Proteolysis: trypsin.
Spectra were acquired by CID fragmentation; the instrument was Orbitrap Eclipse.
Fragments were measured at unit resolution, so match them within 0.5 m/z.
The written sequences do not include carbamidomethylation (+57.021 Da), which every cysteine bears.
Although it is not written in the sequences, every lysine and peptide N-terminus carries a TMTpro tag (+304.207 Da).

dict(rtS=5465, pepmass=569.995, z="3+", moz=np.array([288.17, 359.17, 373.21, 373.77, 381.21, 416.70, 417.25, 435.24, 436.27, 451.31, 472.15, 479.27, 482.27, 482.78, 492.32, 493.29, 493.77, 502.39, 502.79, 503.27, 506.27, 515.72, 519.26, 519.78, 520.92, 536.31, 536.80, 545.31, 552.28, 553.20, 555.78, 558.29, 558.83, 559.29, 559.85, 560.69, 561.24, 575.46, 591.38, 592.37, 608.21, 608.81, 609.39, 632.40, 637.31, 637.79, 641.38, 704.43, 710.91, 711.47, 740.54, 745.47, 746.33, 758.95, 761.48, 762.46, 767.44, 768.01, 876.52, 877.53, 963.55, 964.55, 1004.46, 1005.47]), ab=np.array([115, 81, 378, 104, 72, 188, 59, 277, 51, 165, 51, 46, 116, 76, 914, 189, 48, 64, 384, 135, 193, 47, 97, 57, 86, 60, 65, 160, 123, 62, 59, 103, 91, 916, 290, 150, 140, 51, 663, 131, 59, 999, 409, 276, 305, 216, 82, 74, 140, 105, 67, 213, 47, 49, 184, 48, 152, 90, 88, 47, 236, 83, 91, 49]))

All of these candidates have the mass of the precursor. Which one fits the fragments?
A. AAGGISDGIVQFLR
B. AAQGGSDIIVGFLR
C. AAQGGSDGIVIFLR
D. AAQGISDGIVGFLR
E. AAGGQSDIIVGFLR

D = AAQGISDGIVGFLR.

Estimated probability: 99%
What each peak is: 288.17 y2 | 381.21 y7^2 | 417.25 y3-18 | 435.24 y3 | 436.27 y3 iso1 | 482.27 y9^2 | 492.32 y4 | 493.29 y4 iso1 | 493.77 b8-18^2 | 502.79 b8^2 | 558.29 b3-17 or y11-18^2 | 559.29 b9^2 | 575.46 b3 | 591.38 y5 | 592.37 y5 iso1 | 608.81 b10^2 | 632.40 b4 | 637.31 b11^2 | 704.43 y6 | 710.91 b12^2 | 745.47 b5 | 746.33 b5 iso1 | 761.48 y7 | 762.46 y7 iso1 | 767.44 b13^2 | 876.52 y8 | 877.53 y8 iso1 | 963.55 y9 | 964.55 y9 iso1 | 1004.46 b8 | 1005.47 b8 iso1